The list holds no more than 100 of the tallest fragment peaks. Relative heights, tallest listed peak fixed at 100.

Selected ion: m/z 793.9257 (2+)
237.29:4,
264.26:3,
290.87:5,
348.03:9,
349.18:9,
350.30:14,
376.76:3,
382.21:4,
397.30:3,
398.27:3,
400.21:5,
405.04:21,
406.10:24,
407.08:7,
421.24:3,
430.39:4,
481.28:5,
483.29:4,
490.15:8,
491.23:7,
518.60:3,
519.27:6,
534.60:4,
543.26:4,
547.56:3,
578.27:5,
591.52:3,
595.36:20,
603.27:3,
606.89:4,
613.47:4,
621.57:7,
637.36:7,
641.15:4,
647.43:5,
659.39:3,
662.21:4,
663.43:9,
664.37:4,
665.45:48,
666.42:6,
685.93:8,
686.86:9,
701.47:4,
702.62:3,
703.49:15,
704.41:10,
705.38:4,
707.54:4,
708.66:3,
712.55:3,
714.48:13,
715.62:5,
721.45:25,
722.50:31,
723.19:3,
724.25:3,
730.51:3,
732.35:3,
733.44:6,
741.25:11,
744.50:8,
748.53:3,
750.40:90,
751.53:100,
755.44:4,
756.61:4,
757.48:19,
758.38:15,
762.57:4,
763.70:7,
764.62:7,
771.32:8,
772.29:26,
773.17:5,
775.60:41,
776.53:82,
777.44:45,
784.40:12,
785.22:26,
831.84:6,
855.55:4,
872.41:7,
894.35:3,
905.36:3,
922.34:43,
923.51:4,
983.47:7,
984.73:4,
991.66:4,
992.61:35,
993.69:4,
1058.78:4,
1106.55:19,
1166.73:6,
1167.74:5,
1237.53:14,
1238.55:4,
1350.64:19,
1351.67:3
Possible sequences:
- VHLMNPMVPGLTGSK(+6) | very strong
Modified residues: a heavy SILAC label on K15
Monoisotopic mass: 1585.8416 Da
Mass error: -3.0 ppm
Matched intensity: 25%
Backbone bonds with an ion: 6 of 14
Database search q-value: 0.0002
Species: Mus musculus
Peaks accounted for: {"237.29": "b2", "350.30": "b3", "481.28": "b4", "578.27": "b5-NH3", "595.36": "b5", "647.43": "y7-H2O", "665.45": "y7", "666.42": "y7 iso1", "744.50": "y14++", "785.22": "prec-H2O++", "905.36": "b8-NH3", "922.34": "b8", "923.51": "b8 iso1", "992.61": "y10", "993.69": "y10 iso1", "1106.55": "y11", "1237.53": "y12", "1238.55": "y12 iso1", "1350.64": "y13", "1351.67": "y13 iso1"}

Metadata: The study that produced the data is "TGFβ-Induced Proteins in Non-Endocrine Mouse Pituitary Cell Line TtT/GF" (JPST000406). Origin (species): Mus musculus. Sample conditions: strain: TtT/GF; material: cultured cells; silac mix: vehicle (light) and TGFβ (heavy); fraction: fraction 20. Proteolytic enzyme: trypsin. MS instrument: LTQ Orbitrap. MS2 resolution: low (0.5 m/z tolerance).